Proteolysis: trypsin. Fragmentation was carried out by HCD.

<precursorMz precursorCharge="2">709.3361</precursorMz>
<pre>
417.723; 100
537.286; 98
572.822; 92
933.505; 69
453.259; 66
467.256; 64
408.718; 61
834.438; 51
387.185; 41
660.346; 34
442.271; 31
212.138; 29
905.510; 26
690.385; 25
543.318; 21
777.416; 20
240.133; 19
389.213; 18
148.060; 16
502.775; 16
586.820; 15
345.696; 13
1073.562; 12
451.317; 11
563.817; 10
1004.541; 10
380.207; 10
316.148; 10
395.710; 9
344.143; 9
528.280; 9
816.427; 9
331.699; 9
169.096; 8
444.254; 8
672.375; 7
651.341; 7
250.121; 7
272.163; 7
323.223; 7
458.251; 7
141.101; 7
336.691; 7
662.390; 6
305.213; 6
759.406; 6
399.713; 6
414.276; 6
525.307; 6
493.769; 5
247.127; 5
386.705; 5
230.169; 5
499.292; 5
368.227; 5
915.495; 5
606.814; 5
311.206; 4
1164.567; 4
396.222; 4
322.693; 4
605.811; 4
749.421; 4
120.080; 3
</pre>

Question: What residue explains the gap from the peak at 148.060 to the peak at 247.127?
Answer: The gap amounts to 99.067; the matching residue is valine (V) at residue mass 99.068.

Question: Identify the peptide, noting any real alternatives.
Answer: (+304.21)-HTFSGVAS(+79.97)VE (99%)

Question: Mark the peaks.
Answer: immonium F at 120.080, y1+ at 148.060, y2+ at 247.127, tag ion at 305.213, y3-H3PO4+ at 316.148, y4-H3PO4+ at 387.185, b5-H2O++ at 408.718, a1+ at 414.276, b5++ at 417.723, b1+ at 442.271, b6-H2O++ at 458.251, b6++ at 467.256, b7-H2O++ at 493.769, b7++ at 502.775, b2-H2O+ at 525.307, b8-H3PO4++ at 537.286, b2+ at 543.318, b9-H3PO4++ at 586.820, parent-H3PO4++ at 660.346, a3+ at 662.390, b3-H2O+ at 672.375, b3+ at 690.385, a4+ at 749.421, b4-H2O+ at 759.406, b4+ at 777.416, b5-H2O+ at 816.427, b5+ at 834.438, a6+ at 905.510, b6-H2O+ at 915.495, b6+ at 933.505, b7+ at 1004.541, b8-H3PO4+ at 1073.562

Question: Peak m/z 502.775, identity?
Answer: m/z 502.775: b7++, the first 7 residues (HTFSGVA), charge 2+.